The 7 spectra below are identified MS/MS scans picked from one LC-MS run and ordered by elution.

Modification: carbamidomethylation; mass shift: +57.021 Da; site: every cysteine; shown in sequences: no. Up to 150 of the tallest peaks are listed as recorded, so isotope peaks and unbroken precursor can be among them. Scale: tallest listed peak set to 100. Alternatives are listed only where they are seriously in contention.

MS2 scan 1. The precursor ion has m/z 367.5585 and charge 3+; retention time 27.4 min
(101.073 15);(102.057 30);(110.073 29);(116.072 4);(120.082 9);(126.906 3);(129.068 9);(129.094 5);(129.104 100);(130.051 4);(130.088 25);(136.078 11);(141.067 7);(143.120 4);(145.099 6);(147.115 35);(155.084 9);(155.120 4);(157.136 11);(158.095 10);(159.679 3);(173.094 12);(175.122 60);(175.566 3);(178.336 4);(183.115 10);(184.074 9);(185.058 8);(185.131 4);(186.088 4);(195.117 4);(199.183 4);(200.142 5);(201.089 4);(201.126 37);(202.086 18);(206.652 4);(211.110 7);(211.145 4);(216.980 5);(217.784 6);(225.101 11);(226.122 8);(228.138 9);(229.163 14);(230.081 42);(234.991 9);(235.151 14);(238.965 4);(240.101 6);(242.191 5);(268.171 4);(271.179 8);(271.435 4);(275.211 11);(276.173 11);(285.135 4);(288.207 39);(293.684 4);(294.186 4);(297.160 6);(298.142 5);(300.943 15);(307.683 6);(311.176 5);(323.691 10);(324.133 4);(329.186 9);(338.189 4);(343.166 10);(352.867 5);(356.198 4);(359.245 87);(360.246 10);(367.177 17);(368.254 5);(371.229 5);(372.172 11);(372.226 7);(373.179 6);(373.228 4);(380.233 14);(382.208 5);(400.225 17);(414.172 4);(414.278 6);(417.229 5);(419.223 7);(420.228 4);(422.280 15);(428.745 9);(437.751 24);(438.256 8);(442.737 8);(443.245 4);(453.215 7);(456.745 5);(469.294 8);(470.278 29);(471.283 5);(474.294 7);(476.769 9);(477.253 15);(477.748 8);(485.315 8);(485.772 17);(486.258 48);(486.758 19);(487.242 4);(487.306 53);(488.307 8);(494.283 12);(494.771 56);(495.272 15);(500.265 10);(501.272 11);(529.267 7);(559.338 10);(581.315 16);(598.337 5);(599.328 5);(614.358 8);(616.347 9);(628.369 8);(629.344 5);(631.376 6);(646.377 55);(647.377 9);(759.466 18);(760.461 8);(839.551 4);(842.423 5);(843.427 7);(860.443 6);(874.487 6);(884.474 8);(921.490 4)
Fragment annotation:
175.122 y1 +R
288.207 y2 +I
359.245 y3 +A
487.306 y4 +Q
616.347 y5 +E
494.283 y9²⁺
242.191 b2 +IK
414.278 b4 +AT
485.315 b5 +A
614.358 b6 +E
307.683 b6²⁺
158.095 y1-NH3
271.179 y2-NH3
469.294 y4-H2O
470.278 y4-NH3
598.337 y5-H2O
599.328 y5-NH3
485.772 y9-NH3²⁺
373.179 int ATAE
101.073 immonium Q
102.057 immonium E
360.246 y3 isotope
471.283 y4-NH3 isotope
488.307 y4 isotope
Leading candidate: IKATAEQAIR
Conf.: 0.99
Alternatives: none
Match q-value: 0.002

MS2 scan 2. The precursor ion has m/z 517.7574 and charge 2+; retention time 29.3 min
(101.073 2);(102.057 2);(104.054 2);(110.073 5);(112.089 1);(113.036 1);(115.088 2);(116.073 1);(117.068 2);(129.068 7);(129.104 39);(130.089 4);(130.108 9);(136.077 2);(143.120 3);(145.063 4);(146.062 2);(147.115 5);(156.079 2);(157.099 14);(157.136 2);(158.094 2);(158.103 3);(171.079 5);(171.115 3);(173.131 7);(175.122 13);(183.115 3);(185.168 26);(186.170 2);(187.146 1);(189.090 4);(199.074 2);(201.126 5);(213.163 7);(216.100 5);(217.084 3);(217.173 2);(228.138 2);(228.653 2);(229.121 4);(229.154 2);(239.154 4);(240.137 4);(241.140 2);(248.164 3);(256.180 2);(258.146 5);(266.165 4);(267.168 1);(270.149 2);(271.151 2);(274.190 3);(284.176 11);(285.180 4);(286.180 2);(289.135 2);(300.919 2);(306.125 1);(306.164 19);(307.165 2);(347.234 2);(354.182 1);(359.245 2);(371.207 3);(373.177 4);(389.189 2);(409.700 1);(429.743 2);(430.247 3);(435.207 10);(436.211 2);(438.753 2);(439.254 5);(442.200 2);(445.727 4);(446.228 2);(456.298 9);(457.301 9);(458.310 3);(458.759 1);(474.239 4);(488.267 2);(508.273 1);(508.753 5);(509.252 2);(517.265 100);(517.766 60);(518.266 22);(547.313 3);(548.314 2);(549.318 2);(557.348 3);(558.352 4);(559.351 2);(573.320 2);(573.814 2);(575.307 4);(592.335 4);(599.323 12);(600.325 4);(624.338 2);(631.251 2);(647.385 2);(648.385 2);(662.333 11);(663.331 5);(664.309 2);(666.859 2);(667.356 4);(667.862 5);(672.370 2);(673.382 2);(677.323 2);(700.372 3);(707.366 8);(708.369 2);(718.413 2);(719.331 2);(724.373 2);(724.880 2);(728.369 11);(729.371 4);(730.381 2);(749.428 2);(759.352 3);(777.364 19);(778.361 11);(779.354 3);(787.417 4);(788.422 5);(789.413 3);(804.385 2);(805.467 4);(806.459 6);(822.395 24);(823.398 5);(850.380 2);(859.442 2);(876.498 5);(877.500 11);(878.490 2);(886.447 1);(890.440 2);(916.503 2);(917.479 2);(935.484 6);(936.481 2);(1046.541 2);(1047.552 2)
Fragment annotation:
147.115 y1 +K
284.176 y2 +H
488.267 y4 +GF
575.307 y5 +S
662.333 y6 +S
777.364 y7 +D
389.189 y7²⁺
890.440 y8 +L
445.727 y8²⁺
474.239 y9²⁺ +G
145.063 b2 +SG
258.146 b3 +L
373.177 b4 +D
129.104 y1-H2O
130.089 y1-NH3
266.165 y2-H2O
759.352 y7-H2O
240.137 b3-H2O
442.200 b5-H2O
117.068 a2
508.753 precursor-H2O²⁺
110.073 immonium H
130.108 y1-H2O isotope
267.168 y2-H2O isotope
285.180 y2 isotope
446.228 y8²⁺ isotope
509.252 precursor-H2O²⁺ isotope
778.361 y7 isotope
Leading candidate: SGLDSSGFHK
Conf.: 0.99
Alternatives: none
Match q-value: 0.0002

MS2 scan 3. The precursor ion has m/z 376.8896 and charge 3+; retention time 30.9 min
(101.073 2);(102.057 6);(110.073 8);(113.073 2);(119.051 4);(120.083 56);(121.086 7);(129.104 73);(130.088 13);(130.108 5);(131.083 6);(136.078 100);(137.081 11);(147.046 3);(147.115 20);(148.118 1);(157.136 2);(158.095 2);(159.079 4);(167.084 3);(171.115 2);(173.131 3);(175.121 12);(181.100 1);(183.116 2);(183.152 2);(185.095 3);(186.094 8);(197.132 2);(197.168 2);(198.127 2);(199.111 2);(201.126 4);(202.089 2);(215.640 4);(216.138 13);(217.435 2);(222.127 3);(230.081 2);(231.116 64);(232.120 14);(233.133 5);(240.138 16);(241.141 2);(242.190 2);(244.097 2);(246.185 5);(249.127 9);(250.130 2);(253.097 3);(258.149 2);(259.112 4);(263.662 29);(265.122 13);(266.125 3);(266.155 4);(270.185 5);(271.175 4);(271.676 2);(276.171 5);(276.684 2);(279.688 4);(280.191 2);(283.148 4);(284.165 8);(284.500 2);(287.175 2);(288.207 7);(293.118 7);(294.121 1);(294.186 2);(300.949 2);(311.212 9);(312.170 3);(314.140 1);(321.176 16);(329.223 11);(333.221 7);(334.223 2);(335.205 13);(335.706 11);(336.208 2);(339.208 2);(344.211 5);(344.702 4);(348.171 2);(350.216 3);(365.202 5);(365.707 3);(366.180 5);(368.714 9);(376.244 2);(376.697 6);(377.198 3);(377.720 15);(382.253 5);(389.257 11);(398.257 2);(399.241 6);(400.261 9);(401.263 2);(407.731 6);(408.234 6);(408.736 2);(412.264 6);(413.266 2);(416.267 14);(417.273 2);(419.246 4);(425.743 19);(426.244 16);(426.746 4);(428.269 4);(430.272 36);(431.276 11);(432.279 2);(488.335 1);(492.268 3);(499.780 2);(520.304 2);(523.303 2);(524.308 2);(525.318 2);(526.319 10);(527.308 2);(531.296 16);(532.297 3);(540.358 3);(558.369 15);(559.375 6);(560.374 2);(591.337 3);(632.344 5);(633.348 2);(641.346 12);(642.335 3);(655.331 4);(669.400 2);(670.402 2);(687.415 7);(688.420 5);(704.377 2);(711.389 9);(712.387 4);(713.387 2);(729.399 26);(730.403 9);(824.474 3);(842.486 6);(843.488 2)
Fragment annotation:
175.121 y1 +R
288.207 y2 +I
416.267 y3 +Q
531.296 y4 +D
266.155 y4²⁺
632.344 y5 +T
729.399 y6 +P
365.202 y6²⁺
842.486 y7 +L
159.079 b2 +AS
287.175 b3 +K
400.261 b4 +L
158.095 y1-NH3
398.257 y3-H2O
399.241 y3-NH3
711.389 y6-H2O
824.474 y7-H2O
520.304 y9-H2O²⁺
382.253 b4-H2O
131.083 a2
101.073 immonium Q
365.707 y6²⁺ isotope
401.263 b4 isotope
417.273 y3 isotope
532.297 y4 isotope
633.348 y5 isotope
712.387 y6-H2O isotope
713.387 y6-H2O 2nd isotope
730.403 y6 isotope
843.488 y7 isotope
Leading candidate: ASKLPTDQIR
Conf.: 0.90
Alternatives: none
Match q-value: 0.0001

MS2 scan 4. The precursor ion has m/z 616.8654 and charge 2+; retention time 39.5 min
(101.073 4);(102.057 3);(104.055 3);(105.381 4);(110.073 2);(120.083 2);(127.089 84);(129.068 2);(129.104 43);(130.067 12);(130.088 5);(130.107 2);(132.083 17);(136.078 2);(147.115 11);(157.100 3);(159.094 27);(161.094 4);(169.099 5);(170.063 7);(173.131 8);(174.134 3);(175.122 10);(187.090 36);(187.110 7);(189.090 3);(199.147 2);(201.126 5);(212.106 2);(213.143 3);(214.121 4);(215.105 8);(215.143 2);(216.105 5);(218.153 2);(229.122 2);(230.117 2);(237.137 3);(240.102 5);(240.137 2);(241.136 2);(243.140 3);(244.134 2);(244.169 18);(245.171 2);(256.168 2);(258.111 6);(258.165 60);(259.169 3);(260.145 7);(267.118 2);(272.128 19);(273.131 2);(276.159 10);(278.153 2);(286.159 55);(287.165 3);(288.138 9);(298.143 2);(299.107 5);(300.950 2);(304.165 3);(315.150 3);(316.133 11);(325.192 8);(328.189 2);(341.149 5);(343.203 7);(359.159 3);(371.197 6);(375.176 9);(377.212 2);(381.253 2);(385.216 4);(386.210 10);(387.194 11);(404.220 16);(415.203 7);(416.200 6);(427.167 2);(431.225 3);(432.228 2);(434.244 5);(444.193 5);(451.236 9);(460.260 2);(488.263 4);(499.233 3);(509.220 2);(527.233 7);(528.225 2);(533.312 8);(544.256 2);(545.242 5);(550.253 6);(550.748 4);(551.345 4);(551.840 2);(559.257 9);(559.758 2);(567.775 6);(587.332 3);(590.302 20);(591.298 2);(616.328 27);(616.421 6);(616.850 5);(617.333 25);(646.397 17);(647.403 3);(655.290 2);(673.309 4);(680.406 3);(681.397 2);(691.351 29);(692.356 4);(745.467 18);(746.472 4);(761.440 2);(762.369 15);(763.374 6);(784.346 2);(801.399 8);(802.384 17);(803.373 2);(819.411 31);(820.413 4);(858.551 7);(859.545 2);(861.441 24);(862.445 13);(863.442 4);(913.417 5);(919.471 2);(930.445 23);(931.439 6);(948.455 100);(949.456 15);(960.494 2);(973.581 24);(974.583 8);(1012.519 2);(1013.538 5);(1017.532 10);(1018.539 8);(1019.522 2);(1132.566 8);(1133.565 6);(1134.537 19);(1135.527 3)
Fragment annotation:
175.122 y1 +R
434.244 y4 +STA
533.312 y5 +V
646.397 y6 +I
745.467 y7 +V
858.551 y8 +I
973.581 y9 +D
551.345 y10²⁺ +K
260.145 b2 +MK
375.176 b3 +D
488.263 b4 +I
587.332 b5 +V
104.055 immonium M
647.403 y6 isotope
746.472 y7 isotope
974.583 y9 isotope
Leading candidate: MKDIVIVSTAR
Conf.: 0.90
Alternatives: none
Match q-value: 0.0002

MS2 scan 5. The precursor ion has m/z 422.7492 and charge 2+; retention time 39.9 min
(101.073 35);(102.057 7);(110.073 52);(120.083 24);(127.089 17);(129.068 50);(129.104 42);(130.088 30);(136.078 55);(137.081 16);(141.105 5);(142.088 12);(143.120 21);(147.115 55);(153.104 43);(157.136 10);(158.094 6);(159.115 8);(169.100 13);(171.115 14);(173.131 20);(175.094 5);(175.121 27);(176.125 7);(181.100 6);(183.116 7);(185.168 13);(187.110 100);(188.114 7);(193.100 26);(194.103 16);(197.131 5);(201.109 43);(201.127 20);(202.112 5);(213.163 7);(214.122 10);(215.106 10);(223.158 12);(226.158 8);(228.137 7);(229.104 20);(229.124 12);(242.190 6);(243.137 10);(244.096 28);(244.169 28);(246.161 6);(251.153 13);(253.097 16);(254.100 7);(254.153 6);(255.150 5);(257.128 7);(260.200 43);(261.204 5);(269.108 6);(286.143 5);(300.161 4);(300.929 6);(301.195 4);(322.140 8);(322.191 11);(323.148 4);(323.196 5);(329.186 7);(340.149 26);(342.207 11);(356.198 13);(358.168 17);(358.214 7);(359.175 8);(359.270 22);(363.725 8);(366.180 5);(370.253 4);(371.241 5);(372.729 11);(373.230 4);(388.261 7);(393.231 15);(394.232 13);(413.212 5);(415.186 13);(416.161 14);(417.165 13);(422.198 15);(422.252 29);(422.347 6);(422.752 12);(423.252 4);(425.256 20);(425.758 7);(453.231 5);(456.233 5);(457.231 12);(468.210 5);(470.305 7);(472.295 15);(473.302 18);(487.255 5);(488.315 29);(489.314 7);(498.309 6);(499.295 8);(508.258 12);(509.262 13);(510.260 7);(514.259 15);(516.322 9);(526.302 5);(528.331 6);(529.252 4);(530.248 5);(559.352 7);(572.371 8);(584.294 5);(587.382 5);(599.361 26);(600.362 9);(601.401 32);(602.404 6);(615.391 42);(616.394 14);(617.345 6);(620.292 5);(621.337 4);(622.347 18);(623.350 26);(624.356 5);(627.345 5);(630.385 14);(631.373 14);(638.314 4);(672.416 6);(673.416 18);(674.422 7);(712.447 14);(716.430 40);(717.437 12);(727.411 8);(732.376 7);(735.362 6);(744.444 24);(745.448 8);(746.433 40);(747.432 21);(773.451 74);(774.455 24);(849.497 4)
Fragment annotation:
147.115 y1 +K
260.200 y2 +L
359.270 y3 +V
488.315 y4 +E
601.401 y5 +L
716.430 y6 +D
773.451 y7 +G
129.068 b2 +AG
244.096 b3 +D
129.104 y1-H2O
130.088 y1-NH3
242.190 y2-H2O
470.305 y4-H2O
468.210 b5-H2O
101.073 a2
422.752 precursor²⁺
342.207 int LEV
358.168 int DLE
415.186 int GDLE
102.057 immonium E
261.204 y2 isotope
423.252 precursor²⁺ isotope
489.314 y4 isotope
602.404 y5 isotope
717.437 y6 isotope
774.455 y7 isotope
Leading candidate: AGDLEVLK
Conf.: 0.99
Alternatives: none
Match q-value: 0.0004
Probable co-eluting peptide: DVAMHIAAVNPK, 3+, precursor 422.57. Ions: b2 215.106, y2 244.169, b3 286.143, y3 358.214, y6 599.361, y7 712.447

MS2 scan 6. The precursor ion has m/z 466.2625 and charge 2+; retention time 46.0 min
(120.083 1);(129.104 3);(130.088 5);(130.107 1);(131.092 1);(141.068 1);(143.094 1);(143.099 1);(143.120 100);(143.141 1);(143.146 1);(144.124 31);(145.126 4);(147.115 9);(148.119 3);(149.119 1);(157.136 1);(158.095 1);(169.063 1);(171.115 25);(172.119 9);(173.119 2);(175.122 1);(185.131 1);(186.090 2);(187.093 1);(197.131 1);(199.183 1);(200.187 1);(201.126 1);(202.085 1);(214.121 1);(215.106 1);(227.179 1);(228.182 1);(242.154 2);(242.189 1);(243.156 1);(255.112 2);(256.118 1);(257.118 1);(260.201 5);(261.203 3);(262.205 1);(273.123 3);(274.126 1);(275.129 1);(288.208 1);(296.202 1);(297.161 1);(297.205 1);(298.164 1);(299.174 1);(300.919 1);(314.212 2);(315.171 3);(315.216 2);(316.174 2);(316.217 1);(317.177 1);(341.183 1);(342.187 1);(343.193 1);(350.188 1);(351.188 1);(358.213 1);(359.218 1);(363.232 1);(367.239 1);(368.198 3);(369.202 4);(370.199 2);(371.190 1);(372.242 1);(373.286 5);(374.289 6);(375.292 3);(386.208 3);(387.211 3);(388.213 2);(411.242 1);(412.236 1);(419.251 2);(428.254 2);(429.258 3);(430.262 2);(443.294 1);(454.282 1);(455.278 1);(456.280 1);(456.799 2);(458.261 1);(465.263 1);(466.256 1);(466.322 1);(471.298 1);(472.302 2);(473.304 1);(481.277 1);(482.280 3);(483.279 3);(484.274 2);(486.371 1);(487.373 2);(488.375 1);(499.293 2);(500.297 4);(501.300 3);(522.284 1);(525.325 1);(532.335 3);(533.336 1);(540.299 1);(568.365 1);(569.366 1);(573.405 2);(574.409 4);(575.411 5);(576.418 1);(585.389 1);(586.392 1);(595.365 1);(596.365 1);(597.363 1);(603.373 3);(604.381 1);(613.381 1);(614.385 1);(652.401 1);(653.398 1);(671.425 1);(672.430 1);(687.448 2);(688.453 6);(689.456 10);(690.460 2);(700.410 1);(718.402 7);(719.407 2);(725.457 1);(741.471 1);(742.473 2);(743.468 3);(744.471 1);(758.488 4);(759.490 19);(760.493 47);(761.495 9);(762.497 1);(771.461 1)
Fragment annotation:
175.122 y1 +R
288.208 y2 +I
419.251 y3 +M
532.335 y4 +L
603.373 y5 +A
718.402 y6 +D
214.121 b3 +GGV
158.095 y1-NH3
351.188 y6-NH3²⁺
533.336 y4 isotope
604.381 y5 isotope
719.407 y6 isotope
Leading candidate: GGVDALMIR
Conf.: 0.90
Alternatives: none
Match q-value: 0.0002

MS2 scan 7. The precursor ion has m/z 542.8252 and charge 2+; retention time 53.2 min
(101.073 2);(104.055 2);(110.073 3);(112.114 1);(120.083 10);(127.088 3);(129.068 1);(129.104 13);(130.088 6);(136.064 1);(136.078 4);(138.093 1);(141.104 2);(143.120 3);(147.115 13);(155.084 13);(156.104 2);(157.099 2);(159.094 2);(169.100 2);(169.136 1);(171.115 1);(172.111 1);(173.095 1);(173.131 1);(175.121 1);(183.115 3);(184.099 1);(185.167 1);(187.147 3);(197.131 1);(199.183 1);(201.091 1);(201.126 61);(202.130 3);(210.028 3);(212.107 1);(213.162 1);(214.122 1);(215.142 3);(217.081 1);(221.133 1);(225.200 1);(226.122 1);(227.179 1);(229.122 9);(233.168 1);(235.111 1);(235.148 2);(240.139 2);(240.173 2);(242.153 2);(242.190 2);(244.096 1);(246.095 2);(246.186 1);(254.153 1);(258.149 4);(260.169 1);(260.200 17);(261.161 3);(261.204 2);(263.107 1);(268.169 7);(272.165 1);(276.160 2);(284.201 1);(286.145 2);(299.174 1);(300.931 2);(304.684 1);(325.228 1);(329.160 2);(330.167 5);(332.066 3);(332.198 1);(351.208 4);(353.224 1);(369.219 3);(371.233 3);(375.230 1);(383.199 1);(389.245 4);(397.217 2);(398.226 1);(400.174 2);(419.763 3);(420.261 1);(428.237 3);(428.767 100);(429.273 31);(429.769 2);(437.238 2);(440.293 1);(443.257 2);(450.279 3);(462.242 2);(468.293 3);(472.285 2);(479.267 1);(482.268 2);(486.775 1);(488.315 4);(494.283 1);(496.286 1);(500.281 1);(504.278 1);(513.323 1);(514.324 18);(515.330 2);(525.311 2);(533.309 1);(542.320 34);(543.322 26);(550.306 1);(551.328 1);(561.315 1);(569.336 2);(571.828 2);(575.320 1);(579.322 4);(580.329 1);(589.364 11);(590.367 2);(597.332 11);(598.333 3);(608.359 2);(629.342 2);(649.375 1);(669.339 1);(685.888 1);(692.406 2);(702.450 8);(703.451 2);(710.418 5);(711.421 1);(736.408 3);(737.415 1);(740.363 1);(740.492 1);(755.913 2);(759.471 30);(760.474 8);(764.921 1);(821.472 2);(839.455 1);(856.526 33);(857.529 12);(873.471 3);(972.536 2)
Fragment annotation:
147.115 y1 +K
260.200 y2 +I
389.245 y3 +E
488.315 y4 +V
589.364 y5 +T
702.450 y6 +L
759.471 y7 +G
856.526 y8 +P
428.767 y8²⁺
229.122 b2 +DL
383.199 b4 +PG
496.286 b5 +L
597.332 b6 +T
129.104 y1-H2O
130.088 y1-NH3
242.190 y2-H2O
371.233 y3-H2O
419.763 y8-H2O²⁺
579.322 b6-H2O
201.126 a2
569.336 a6
127.088 int PG-CO
143.120 int GL-CO
155.084 int PG
171.115 int GL
187.147 int LT-CO
197.131 int LT-H2O
215.142 int LT
254.153 int GLT-H2O
268.169 int LPG
272.165 int GLT
369.219 int PGLT
443.257 int LTVE
202.130 a2 isotope
261.204 y2 isotope
420.261 y8-H2O²⁺ isotope
429.273 y8²⁺ isotope
580.329 b6-H2O isotope
590.367 y5 isotope
598.333 b6 isotope
703.451 y6 isotope
760.474 y7 isotope
857.529 y8 isotope
Leading candidate: DLPGLTVEIK
Conf.: 0.99
Alternatives: none
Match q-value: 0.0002

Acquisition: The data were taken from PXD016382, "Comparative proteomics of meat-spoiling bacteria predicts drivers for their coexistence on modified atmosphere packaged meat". Sample details: material: bacterial cells; medium: meat simulation medium; time: exponential growth phase. enzyme=trypsin. Instrument: Q Exactive HF-X; fragmentation: HCD.